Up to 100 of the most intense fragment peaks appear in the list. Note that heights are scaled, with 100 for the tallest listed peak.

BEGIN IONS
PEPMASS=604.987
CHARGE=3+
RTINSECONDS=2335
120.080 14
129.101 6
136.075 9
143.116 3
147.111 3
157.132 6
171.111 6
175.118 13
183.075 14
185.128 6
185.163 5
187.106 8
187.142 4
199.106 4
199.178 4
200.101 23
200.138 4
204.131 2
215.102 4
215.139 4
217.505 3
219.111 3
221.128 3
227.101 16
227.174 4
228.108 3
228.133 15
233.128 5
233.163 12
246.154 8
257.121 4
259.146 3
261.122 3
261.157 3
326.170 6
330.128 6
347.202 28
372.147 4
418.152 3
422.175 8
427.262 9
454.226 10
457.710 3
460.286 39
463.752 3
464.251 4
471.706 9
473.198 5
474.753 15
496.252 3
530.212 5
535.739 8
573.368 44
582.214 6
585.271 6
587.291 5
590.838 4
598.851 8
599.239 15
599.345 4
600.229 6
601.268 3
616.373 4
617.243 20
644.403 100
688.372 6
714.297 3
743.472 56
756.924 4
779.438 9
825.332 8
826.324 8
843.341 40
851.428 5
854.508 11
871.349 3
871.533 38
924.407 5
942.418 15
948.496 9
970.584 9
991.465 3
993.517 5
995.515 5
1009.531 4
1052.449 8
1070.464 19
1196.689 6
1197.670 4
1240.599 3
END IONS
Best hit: AQGDTGSPEVQVALLTAR 99%
Modifications: none
Calculated monoisotopic mass: 1811.9377 Da
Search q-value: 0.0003
Neutral mass: 1811.939 Da
Order not shown by the fragments: A1-Q2
Explained peaks:
* 175.12 = y1
* 246.15 = y2
* 347.20 = y3
* 460.29 = y4
* 573.37 = y5
* 644.40 = y6
* 743.47 = y7
* 871.53 = y8
* 970.58 = y9
* 1196.69 = y11
* 598.85 = y11++
* 200.10 = b2
* 257.12 = b3
* 372.15 = b4
* 473.20 = b5
* 530.21 = b6
* 617.24 = b7
* 714.30 = b8
* 843.34 = b9
* 942.42 = b10
* 1070.46 = b11
* 854.51 = y8-NH3
* 427.26 = y8-H2O++
* 183.08 = b2-NH3
* 599.24 = b7-H2O
* 600.23 = b7-NH3
* 825.33 = b9-H2O
* 826.32 = b9-NH3
* 924.41 = b10-H2O
* 1052.45 = b11-H2O
* 143.12 = int(VA-CO)
* 157.13 = int(AL-CO)
* 171.11 = int(VA)
* 185.13 = int(AL)
* 187.14 = int(LT-CO)
* 199.11 = int(PE-CO)
* 199.18 = int(LL-CO)
* 200.14 = int(VQ-CO)
* 215.14 = int(LT)
* 227.10 = int(PE)
* 227.17 = int(LL)
* 228.13 = int(VQ)
* 326.17 = int(PEV)
* 454.23 = int(PEVQ)

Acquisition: Protein cleavage by trypsin. Spectra were acquired by HCD fragmentation; the instrument was Orbitrap Exploris 480.